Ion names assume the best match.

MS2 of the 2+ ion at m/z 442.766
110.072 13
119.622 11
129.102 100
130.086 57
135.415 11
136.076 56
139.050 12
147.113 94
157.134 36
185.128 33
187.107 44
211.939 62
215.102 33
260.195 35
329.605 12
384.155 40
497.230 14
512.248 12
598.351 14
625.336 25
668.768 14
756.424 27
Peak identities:
y1-H2O: 129.102
y1-NH3: 130.086
imm(Y): 136.076
y1: 147.113
y2: 260.195
int. GYY: 384.155
b4: 512.248
b5: 625.336
y6: 756.424
Interpretation: KGYYIIK 0.99
Mods: none | Matched intensity: 59% | Bond coverage: 4 of 6 | Measured neutral mass: 883.517 Da

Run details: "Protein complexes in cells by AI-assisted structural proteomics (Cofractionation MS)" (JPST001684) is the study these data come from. This one is from Bacillus subtilis subsp. subtilis str. 168. Recorded for this sample: strain: 168. Proteins were cut into peptides with trypsin. Instrument for these spectra: Q Exactive.